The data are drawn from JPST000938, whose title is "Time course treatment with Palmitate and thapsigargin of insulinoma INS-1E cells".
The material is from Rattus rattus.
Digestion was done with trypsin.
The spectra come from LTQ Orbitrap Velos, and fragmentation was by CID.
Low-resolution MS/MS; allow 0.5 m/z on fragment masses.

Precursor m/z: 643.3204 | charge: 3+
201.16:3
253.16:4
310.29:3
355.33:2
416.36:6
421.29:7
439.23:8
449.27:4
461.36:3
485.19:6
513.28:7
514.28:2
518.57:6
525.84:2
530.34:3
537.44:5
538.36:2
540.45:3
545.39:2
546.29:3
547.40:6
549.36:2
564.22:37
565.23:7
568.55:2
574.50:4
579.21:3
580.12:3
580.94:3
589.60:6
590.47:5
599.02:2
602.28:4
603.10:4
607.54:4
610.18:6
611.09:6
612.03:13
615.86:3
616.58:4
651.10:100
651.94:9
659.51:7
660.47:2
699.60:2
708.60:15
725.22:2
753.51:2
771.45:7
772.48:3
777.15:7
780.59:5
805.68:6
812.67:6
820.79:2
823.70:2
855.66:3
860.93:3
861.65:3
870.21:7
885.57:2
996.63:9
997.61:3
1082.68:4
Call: [Acetyl]-M[Oxidation]EGHDPK[iTRAQ8plex]EPEQLR (very high, 99%)
Elemental formula: C74[13C]7H130N23[15N]O28S | Calculated mass: 1926.9412 Da | Matched intensity: 39% | Backbone bonds with an ion: 9 of 12 | Observed mass: 1926.939 Da
Annotated peaks:
416.36,y(3)
513.28,b(4)
514.28,b(4) M+1
545.39,y(4)
651.10,y(8)²⁺
708.60,y(9)²⁺
725.22,b(6)
771.45,y(6)
772.48,y(6) M+1
777.15,y(10)²⁺
805.68,y(11)²⁺
870.21,y(12)²⁺